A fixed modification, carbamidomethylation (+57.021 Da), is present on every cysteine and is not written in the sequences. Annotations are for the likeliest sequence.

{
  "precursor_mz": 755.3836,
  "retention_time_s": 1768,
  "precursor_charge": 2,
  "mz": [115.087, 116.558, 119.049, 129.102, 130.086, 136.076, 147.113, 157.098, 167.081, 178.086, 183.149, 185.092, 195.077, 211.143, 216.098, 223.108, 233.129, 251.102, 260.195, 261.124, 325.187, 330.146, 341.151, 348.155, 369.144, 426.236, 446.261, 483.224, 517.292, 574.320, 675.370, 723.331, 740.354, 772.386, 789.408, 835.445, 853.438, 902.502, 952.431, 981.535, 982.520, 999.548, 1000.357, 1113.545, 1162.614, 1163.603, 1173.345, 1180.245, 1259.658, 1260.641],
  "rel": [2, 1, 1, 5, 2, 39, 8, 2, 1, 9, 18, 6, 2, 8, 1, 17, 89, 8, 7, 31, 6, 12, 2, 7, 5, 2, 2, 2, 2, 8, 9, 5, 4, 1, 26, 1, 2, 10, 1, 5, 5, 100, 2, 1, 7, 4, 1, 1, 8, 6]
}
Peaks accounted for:
* 999.548 = y10
* 233.129 = int(PY-CO)
* 136.076 = Y immonium
* 261.124 = int(PY)
* 789.408 = y8
* 183.149 = int(PI-CO)
* 223.108 = a2
* 330.146 = b3-H2O
* 902.502 = y9
* 675.370 = y7
* 251.102 = b2
* 147.113 = y1
* 1259.658 = y12
* 574.320 = y6
* 211.143 = int(PI)
* 1162.614 = y11
* 260.195 = y2
* 348.155 = b3
* 325.187 = int(PIN)
* 185.092 = int(SP)
* 129.102 = y1-H2O
* 982.520 = y10-NH3
* 981.535 = y10-H2O
* 130.086 = y1-NH3
* 446.261 = y4
* 517.292 = y5
* 426.236 = int(PINT)
* 157.098 = int(SP-CO)
* 772.386 = y8-NH3
* 216.098 = int(NT)
* 167.081 = int(SP-H2O)
Ranked matches:
* YSPYPINTGAGELK: secure
Mods: none | Error: +1.0 ppm | Explained intensity: 89% | Precursor neutral mass: 1508.753 Da | Stretches of unproven order: Y1-S2, G11-E12

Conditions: Sample conditions: organism: Helicobacter pylori. Digest: trypsin.